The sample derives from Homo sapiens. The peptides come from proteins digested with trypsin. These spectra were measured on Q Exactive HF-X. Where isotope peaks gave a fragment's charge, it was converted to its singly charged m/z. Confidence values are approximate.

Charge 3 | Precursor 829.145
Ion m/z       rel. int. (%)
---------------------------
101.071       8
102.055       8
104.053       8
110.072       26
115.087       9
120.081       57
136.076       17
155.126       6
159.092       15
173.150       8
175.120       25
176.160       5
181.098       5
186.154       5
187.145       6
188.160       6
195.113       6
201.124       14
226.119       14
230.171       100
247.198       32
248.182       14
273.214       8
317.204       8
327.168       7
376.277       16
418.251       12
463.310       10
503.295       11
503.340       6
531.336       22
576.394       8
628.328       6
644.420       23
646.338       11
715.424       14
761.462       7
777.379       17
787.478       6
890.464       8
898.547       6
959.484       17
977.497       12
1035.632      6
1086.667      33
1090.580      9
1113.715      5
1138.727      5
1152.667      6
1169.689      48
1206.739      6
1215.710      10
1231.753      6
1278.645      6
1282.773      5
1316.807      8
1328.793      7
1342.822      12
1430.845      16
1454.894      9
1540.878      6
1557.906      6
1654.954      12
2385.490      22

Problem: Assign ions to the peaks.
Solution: 230.171: tag ion; 1169.689: y8; 175.120: y1; 777.379: b6; 959.484: b8-H2O; 977.497: b8; 646.338: b5; 503.295: y4; 1090.580: b9; 104.053: immonium M; 890.464: b7; 101.071: immonium Q; 1152.667: y8-NH3; 628.328: b5-H2O; 1282.773: y9

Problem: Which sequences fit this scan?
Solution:
#1 [TMT6plex]-GNGTSMISLIIPPK[TMT6plex]DQISR	0.99

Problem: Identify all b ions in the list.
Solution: b5, b6, b7, b8 and b9.